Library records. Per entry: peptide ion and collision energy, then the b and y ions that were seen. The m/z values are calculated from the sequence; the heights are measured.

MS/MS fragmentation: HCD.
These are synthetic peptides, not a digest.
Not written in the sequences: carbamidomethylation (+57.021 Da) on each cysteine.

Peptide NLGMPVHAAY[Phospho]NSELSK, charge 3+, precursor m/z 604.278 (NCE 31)
    147.113 <31> [y1]
    228.134 <50> [b2]
    234.145 <30> [y2]
    285.156 <22> [b3]
    347.229 <15> [y3]
    476.271 <6> [y4]
    600.258 <80> [y10(2+)]
    649.792 <3> [y11(2+)]
    677.346 <3> [y6]
    698.319 <100> [y12(2+)]
    763.839 <10> [y13(2+)]
    792.350 <73> [y14(2+)]
    848.892 <2> [y15(2+)]
    920.376 <10> [y7]
    991.413 <22> [y8]
    1062.450 <37> [y9]
    1199.509 <18> [y10]

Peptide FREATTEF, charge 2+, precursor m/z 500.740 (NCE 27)
    166.086 <74> [y1]
    295.129 <3> [y2]
    304.177 <2> [b2]
    396.177 <2> [y3]
    418.201 <4> [b7(2+)]
    504.257 <6> [b4]
    605.304 <16> [b5]
    706.352 <36> [b6]
    835.394 <100> [b7]

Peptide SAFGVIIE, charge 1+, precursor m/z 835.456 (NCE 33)
    148.060 <2> [y1]
    159.076 <4> [b2]
    261.145 <16> [y2]
    306.145 <13> [b3]
    363.166 <79> [b4]
    374.229 <3> [y3]
    462.235 <100> [b5]
    575.319 <30> [b6]
    688.403 <3> [b7]

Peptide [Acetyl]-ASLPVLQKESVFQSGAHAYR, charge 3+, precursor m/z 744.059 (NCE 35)
    175.119 <64> [y1]
    201.087 <55> [b2]
    273.643 <9> [y4(2+)]
    309.161 <7> [y5(2+)]
    314.171 <30> [b3]
    338.182 <18> [y2]
    381.188 <17> [y7(2+)]
    409.219 <27> [y3]
    411.224 <13> [b4]
    546.278 <32> [y4]
    617.315 <17> [y5]
    674.337 <45> [y6]
    740.371 <22> [y13(2+)]
    761.369 <100> [y7]
    804.400 <12> [y14(2+)]
    860.942 <23> [y15(2+)]
    889.427 <45> [y8]
    910.476 <15> [y16(2+)]
    911.478 <14> [b17(2+)]
    959.003 <57> [y17(2+)]
    1036.496 <83> [y9]
    1135.564 <18> [y10]
    1222.596 <43> [y11]
    1351.639 <34> [y12]
    1479.734 <20> [y13]

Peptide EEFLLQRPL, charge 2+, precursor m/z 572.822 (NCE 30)
    132.102 <3> [y1]
    229.155 <19> [y2]
    259.092 <38> [b2]
    313.703 <4> [y5(2+)]
    370.245 <2> [y6(2+)]
    385.256 <28> [y3]
    406.161 <21> [b3]
    443.779 <6> [y7(2+)]
    513.314 <73> [y4]
    519.245 <5> [b4]
    626.398 <100> [y5]
    632.329 <1> [b5]
    739.482 <41> [y6]
    886.551 <37> [y7]
    916.489 <6> [b7]